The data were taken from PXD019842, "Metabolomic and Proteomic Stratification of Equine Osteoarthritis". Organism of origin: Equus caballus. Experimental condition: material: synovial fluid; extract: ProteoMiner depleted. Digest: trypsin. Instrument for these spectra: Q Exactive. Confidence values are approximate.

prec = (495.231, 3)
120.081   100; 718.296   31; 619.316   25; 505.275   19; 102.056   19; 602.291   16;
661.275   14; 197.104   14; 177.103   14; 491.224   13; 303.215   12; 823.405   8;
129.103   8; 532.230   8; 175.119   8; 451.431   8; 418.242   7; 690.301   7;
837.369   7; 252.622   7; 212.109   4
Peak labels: y(2) +RK (303.215); y(3) +D (418.242); y(4) +S (505.275); y(5) +N (619.316); y(7) +GF (823.405); b(4) (532.230); b(5) +E (661.275); b(6) +G (718.296); y(1)-H2O (129.103); y(5)-NH3 (602.291); a(6) (690.301); Imm-E (102.056); Imm-F (120.081)
Sequences that fit: {"(+57.02)-GRC(+57.02)TEGFNSDRK": 0.70}
Precursor neutral mass: 1482.671 Da